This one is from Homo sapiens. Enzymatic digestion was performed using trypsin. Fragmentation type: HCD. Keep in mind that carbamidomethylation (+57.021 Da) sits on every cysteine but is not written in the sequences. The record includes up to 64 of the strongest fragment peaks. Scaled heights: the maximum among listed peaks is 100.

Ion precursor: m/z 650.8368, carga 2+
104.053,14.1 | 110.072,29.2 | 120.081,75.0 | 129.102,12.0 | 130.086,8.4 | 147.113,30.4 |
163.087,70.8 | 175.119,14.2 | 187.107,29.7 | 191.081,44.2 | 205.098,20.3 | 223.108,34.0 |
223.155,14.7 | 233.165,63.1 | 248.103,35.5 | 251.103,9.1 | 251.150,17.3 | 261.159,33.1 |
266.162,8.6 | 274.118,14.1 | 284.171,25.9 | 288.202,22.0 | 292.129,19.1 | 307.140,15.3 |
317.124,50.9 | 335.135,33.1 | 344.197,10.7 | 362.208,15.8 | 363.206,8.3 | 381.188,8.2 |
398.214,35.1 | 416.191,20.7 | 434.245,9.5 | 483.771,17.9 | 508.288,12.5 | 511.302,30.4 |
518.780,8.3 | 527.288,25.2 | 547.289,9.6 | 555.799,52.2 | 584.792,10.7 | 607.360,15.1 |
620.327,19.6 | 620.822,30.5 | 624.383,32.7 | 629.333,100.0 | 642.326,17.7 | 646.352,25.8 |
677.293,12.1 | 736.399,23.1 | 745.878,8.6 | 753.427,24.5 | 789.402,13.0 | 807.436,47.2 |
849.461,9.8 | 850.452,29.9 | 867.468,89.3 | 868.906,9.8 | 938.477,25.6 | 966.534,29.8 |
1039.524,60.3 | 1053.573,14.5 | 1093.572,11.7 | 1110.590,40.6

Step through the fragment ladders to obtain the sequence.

Precursor neutral mass is 1299.659 Da (m/z 650.8368, charge state 2+).

The y ions, taken from the C-terminus, build up from water plus a proton (19.018):
y1 147.113: +128.095 = K
y2 284.171: +137.058 = H
y3 398.214: +114.043 = N
y4 511.302: +113.088 = L/I
y5 624.383: +113.081 = L/I
y6 753.427: +129.044 = E
y7 867.468: +114.041 = N
y8 966.534: +99.066 = V
y9 1053.573: +87.039 = S
y10 1110.590: +57.017 = G
Last y -> MH+ (whole peptide): 190.08 = F with the terminal +43.01

Starting from a proton (1.007), the b series reads from the N-terminus:
b1 191.081: +190.074 = F with the terminal +43.01
b2 248.103: +57.022 = G
b3 335.135: +87.032 = S
b 677.293: +342.158 = a gap, left open

The peptide in the match is [Carbamyl]-FGSVNELLNHK, at 1299.657 Da by calculation. The ladders do not distinguish L from I.

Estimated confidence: very high
Fragment matches: H immonium (110.072), F immonium (120.081), y1-H2O (129.102), y1-NH3 (130.086), y1 (147.113), a1 (163.087), internal-SV (187.107), b1 (191.081), b2 (248.103), y2-H2O (266.162), y2 (284.171), a3 (307.140), b3-H2O (317.124), b3 (335.135), y3-NH3 (381.188), y3 (398.214), b4-H2O (416.191), y8++ (483.771), y4 (511.302), y9-NH3++ (518.780), y9++ (527.288), y10-NH3++ (547.289), y10++ (555.799), y5-NH3 (607.360), y5 (624.383), precursor-NH3++ (642.326), b6 (677.293), y6-NH3 (736.399), y6 (753.427), y7-H2O (849.461), y7 (867.468), y8 (966.534), y9 (1053.573), y10-NH3 (1093.572), y10 (1110.590)